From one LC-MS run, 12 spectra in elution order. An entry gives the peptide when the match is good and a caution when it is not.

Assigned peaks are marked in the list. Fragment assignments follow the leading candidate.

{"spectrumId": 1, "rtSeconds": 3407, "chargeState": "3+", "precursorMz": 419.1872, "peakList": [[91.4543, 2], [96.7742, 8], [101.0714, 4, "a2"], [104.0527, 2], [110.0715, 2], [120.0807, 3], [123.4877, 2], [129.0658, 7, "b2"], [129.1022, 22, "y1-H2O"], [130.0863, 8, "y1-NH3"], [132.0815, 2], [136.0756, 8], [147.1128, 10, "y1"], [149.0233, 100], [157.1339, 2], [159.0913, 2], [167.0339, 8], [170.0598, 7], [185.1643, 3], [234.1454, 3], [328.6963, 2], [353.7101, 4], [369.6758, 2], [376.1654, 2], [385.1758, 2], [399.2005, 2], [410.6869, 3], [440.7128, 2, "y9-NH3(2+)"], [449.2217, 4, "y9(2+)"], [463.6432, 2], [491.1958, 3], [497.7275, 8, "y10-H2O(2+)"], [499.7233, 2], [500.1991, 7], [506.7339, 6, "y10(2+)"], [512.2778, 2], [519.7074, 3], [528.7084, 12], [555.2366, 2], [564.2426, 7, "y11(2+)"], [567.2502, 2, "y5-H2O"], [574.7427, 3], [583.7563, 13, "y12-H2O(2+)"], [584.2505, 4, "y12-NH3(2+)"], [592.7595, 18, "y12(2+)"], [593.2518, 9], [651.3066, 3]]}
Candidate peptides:
  AGDDAAGLAISEK and a calcium ion in place of two protons (+37.947 Da), position not fixed by the fragments (prob. 0.40)
  something unlisted (prob. 0.60)

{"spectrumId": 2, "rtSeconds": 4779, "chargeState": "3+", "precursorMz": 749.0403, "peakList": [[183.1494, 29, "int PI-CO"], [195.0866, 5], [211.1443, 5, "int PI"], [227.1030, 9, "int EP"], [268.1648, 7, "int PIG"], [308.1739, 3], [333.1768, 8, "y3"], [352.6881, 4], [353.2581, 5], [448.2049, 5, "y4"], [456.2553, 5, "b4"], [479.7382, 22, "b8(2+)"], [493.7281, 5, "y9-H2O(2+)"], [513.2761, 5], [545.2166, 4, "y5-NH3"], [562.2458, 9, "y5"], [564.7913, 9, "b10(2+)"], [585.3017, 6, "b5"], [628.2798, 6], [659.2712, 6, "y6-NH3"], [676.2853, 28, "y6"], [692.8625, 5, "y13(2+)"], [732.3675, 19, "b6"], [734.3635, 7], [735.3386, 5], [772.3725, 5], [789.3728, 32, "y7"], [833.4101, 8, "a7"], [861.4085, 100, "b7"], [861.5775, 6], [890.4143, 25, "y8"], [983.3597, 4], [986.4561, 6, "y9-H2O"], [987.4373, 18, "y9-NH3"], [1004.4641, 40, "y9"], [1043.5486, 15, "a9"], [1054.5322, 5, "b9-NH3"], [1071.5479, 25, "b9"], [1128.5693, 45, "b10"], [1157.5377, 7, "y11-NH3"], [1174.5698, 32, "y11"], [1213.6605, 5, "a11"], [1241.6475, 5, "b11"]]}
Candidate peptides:
  AIRDEFEPIGLNTLNNN[Deamidated]GEK (prob. 0.98)

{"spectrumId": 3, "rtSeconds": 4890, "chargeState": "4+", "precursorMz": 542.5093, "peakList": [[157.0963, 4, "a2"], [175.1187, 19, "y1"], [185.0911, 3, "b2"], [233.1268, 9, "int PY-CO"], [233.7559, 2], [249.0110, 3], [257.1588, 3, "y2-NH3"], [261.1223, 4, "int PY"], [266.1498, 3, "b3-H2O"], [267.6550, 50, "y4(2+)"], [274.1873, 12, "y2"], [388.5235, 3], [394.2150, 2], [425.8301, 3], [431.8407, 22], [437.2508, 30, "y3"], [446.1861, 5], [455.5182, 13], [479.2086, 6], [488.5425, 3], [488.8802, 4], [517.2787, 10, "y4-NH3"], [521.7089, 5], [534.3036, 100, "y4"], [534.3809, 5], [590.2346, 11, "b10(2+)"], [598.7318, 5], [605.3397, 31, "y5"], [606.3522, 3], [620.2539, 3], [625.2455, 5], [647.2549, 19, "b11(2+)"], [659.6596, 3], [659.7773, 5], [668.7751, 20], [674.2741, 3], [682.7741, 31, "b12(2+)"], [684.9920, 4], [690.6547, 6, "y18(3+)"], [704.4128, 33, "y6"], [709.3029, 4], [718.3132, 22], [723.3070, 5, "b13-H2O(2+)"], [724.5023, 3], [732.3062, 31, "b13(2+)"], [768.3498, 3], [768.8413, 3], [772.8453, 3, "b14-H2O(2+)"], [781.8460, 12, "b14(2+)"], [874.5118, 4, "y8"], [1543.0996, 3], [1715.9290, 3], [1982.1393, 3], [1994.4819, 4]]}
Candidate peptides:
  PSVESFELDHNAVVAPYVR with a calcium ion in place of two protons (+37.947 Da); the site is not settled (prob. 0.90)

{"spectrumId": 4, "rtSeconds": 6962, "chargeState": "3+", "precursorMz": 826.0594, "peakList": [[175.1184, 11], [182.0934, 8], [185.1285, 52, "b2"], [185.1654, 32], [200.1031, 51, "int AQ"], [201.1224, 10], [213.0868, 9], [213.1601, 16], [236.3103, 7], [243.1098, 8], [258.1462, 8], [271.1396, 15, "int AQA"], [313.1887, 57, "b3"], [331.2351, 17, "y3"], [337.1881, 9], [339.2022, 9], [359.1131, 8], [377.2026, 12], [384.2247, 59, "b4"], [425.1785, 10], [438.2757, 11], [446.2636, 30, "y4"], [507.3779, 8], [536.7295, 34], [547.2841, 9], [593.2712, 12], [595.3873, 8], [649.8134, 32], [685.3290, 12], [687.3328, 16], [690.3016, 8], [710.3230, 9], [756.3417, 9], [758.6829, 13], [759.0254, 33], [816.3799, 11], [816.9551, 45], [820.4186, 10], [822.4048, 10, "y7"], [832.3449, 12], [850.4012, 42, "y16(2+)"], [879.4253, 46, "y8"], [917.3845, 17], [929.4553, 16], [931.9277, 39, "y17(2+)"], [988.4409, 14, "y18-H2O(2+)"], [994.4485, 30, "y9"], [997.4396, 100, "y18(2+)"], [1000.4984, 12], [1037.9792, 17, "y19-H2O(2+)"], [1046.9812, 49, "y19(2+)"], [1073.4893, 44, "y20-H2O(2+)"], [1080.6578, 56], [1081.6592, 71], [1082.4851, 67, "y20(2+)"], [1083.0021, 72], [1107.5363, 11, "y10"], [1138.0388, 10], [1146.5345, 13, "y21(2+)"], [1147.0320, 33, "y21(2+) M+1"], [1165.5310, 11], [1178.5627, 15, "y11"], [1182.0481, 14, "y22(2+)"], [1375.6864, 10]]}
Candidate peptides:
  LAQAVMYGAEIIAIDGNFDDALK, carrying a calcium ion in place of two protons (+37.947 Da) at an undetermined site (prob. 0.90)

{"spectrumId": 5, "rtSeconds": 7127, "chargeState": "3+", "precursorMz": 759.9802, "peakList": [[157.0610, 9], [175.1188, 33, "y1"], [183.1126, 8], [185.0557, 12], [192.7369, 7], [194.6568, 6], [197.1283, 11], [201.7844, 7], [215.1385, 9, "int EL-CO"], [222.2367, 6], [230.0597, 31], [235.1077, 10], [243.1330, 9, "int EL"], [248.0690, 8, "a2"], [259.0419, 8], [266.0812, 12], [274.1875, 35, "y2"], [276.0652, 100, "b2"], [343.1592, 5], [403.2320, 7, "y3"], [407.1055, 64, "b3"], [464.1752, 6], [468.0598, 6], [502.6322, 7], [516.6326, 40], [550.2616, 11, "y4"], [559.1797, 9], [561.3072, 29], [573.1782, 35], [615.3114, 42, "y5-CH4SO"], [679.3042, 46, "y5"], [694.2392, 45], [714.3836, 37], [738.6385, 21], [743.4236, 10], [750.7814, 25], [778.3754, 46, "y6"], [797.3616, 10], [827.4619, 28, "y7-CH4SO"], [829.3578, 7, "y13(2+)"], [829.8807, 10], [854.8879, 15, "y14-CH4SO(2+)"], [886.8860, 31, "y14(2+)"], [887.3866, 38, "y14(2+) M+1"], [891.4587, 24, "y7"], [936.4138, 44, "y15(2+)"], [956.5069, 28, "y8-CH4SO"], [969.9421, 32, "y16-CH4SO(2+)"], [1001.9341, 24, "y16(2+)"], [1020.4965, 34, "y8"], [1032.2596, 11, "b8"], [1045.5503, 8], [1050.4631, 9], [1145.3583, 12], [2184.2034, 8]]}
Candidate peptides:
  C[Carbamidomethyl]DMVDDEELLELVEM[Oxidation]EVR, carrying a calcium ion in place of two protons (+37.947 Da) at an undetermined site (prob. 0.90)

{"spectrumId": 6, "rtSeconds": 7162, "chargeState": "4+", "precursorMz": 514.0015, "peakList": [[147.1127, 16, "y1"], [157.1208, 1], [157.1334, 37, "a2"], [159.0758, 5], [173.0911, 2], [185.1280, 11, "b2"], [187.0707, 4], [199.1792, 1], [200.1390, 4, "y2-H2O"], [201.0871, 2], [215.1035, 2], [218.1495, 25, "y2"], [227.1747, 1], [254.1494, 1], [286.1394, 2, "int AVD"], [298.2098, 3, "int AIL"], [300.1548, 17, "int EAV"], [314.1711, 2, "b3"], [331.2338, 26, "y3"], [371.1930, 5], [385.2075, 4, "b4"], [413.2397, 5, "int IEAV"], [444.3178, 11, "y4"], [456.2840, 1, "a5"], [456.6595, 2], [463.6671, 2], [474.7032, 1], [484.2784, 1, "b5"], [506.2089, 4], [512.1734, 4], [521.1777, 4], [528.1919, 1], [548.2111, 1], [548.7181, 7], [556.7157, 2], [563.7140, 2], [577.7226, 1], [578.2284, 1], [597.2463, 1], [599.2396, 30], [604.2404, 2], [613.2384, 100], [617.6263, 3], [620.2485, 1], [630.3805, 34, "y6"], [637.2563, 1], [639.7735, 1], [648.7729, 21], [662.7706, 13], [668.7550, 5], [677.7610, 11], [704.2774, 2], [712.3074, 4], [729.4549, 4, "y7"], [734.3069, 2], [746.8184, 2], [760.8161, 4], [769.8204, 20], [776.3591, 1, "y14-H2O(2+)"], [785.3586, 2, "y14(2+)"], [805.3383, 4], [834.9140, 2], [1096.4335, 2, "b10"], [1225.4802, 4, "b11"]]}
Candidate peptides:
  AIEAVDEC[Carbamidomethyl]LGEVVDAILAK + a calcium ion in place of two protons (+37.947 Da) (site open) (prob. 0.90)

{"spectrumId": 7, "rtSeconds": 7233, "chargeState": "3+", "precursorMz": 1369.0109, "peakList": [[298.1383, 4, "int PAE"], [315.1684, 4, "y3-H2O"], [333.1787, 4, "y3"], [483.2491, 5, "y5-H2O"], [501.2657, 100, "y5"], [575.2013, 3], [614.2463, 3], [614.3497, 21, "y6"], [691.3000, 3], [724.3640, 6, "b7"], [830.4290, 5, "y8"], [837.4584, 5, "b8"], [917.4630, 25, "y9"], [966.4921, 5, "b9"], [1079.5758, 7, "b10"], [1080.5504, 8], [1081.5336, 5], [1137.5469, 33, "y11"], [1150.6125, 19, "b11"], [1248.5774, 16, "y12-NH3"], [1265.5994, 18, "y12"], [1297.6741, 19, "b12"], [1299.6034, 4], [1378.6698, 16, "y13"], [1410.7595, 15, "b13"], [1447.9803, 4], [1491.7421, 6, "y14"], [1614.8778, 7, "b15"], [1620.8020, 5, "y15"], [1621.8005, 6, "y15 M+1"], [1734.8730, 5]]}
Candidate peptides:
  ITHTN[Deamidated]GVIELAFLGFEDGPETEIELIQGYSSELPAEGK (prob. 0.80)
  something unlisted (prob. 0.20)

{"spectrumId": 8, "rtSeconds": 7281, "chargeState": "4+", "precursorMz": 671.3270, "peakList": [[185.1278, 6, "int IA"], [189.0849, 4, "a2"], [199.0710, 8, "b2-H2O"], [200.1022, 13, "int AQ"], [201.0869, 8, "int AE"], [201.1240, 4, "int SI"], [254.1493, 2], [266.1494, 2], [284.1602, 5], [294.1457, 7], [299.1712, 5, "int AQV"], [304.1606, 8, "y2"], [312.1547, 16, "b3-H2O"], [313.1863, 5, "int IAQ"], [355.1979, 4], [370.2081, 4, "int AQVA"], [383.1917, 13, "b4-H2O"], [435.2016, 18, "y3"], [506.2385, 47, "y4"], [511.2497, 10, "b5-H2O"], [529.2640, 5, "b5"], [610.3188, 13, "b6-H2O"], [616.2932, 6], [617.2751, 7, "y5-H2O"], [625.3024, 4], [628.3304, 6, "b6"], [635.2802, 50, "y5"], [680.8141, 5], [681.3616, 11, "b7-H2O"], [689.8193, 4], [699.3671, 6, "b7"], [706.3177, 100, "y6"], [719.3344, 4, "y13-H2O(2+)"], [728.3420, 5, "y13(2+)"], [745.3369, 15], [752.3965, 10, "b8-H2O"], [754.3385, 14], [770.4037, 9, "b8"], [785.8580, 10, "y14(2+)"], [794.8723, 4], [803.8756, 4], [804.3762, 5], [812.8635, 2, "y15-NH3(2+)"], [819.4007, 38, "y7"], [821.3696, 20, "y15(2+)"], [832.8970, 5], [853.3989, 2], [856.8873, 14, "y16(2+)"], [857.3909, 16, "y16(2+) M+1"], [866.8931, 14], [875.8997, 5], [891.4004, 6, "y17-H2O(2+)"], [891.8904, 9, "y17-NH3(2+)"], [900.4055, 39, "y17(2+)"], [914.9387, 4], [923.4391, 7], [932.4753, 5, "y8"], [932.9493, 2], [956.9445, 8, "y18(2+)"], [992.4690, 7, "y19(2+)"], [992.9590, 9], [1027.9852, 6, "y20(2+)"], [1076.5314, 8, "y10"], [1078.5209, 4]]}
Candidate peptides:
  ESIAQVAAISAADEEVGSLIAEAMER and a sodium ion in place of a proton (+21.982 Da), position not fixed by the fragments (prob. 0.90)

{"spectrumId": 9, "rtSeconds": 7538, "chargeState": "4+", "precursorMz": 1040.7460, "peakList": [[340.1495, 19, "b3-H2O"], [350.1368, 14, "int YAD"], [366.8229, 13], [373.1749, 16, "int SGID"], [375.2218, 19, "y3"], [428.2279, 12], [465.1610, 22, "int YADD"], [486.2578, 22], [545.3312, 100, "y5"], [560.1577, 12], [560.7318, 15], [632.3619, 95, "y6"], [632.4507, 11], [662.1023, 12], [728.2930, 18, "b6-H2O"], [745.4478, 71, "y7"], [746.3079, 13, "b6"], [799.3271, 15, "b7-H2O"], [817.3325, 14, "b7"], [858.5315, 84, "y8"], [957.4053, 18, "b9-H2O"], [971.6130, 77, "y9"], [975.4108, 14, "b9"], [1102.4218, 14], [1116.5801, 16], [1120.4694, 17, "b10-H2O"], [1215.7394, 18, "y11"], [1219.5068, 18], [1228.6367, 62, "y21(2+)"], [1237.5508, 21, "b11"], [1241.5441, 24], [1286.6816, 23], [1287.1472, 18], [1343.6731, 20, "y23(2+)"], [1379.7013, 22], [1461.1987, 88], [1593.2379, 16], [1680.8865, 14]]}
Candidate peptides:
  EEVSDWAGTYVYADDPEVEDDRVWDMLILLSGIDLK with an M+3 precursor (prob. 0.90)

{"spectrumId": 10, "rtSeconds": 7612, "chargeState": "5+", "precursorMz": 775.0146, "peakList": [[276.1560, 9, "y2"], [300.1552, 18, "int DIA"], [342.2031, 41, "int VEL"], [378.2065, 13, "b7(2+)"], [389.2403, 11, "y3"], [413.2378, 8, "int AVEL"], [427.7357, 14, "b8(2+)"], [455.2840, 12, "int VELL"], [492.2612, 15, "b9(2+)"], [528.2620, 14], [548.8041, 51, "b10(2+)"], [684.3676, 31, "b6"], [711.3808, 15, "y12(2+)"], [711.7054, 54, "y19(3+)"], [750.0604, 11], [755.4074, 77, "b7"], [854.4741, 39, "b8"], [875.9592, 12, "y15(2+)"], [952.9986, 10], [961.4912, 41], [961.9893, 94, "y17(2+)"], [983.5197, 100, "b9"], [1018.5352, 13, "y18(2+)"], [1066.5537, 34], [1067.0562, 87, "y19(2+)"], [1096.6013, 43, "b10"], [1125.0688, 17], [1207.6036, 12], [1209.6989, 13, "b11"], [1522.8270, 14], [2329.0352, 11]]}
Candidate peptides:
  IRDIADAVELLIDLADPIGDSLETIEKEN[Deamidated]GLFIEK with an M+2 precursor (prob. 0.90)

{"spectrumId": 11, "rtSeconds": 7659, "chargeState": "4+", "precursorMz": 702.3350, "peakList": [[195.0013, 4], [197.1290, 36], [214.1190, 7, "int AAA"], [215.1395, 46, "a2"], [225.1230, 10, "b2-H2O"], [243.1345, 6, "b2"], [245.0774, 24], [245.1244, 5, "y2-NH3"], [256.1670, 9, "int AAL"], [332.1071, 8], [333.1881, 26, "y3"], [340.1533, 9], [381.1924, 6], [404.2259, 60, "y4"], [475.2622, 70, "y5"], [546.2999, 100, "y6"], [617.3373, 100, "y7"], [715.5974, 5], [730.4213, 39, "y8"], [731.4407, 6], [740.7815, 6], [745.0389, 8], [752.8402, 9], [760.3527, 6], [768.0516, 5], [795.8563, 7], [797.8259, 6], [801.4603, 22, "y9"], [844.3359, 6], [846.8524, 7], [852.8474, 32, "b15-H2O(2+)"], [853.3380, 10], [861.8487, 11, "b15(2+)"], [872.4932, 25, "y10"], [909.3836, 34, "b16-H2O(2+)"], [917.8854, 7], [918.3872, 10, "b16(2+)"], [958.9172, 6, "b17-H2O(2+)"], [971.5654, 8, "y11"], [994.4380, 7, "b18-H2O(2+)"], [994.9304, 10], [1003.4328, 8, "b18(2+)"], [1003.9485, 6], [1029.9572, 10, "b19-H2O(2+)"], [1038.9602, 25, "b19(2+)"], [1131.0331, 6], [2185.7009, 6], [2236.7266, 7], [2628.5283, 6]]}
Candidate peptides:
  ELDESPDGIHTFLDDIVAALAAAAASR + a calcium ion in place of two protons (+37.947 Da) (site open) (prob. 0.40)
  something unlisted (prob. 0.60)

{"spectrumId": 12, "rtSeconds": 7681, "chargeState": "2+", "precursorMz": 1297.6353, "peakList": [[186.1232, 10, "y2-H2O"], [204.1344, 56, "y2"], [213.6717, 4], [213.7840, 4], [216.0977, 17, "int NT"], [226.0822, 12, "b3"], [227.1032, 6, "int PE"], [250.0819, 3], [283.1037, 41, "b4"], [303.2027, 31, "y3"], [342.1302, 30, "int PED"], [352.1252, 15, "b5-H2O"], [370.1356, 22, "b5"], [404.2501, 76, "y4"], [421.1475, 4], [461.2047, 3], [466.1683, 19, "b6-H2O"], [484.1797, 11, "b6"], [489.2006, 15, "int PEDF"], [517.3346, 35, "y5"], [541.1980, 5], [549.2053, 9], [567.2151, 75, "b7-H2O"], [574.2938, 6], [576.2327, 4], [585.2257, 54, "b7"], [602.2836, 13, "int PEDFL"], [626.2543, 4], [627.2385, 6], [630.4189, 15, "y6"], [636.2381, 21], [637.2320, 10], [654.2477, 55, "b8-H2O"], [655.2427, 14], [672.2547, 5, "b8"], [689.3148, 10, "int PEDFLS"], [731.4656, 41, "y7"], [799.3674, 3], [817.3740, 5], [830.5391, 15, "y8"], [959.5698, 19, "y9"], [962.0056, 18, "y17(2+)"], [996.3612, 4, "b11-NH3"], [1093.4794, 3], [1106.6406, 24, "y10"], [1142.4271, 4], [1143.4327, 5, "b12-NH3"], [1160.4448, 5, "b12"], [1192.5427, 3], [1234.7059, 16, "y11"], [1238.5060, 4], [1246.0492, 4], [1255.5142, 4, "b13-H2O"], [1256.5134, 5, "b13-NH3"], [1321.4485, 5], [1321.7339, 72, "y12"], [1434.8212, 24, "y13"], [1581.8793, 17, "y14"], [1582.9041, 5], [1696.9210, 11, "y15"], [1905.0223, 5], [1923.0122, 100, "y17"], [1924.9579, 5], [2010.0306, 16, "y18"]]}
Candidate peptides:
  AN[Ammonia-loss]GGSNTSPEDFLSQFEVTLLTVGK (prob. 0.70)
  something unlisted (prob. 0.30)

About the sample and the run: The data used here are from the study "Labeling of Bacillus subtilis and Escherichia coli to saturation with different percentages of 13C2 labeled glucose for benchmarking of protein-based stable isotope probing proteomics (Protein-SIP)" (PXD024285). Organisms in this study: Escherichia coli and Bacillus subtilis subsp. subtilis 6051-HGW. Cell pellets lysed in SDS/DTT buffer at 95 °C, FASP tryptic digestion; 400-800 ng peptides on C18 precolumn and 50 cm PepMap C18 column, 140 min gradient, Q Exactive Plus, MS1 resolution 70,000, data-dependent MS/MS. The proteins had been digested by trypsin. Fragmentation: HCD; instrument: Q Exactive Plus.